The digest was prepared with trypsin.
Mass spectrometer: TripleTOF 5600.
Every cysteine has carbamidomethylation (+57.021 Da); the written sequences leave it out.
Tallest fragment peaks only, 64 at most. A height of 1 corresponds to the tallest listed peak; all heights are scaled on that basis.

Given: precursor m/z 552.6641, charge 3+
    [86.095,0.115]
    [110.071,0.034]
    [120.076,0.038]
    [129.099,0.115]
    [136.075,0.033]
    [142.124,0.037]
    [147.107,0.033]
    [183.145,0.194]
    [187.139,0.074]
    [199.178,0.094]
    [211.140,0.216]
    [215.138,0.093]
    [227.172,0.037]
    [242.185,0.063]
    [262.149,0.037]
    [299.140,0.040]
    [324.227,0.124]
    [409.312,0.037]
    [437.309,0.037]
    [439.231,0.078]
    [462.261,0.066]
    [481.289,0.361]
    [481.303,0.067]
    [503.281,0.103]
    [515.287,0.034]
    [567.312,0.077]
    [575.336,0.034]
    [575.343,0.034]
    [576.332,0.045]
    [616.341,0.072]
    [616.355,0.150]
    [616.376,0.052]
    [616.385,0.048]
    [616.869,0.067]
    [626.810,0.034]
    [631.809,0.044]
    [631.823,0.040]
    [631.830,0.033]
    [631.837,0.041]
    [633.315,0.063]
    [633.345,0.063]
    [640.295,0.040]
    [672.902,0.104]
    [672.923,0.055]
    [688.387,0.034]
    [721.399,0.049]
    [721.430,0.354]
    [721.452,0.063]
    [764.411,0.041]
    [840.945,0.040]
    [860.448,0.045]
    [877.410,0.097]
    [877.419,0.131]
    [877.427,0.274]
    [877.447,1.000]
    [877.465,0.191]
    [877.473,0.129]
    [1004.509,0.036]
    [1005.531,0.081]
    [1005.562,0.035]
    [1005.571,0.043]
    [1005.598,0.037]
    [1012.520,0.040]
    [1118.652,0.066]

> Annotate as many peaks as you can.
y2 at 262.149; y4 at 462.261; y8 at 877.447; y8(2+) at 439.231; y9 at 1005.562; y9(2+) at 503.281; y10 at 1118.652; y11(2+) at 616.355; y12(2+) at 672.902; y13(2+) at 721.430; y13(3+) at 481.289; b2 at 215.138; internal PLI at 324.227; internal PLIL at 437.309; immonium L/I at 86.095

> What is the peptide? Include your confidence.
{"LTPLILKPFGNSISR": 0.99}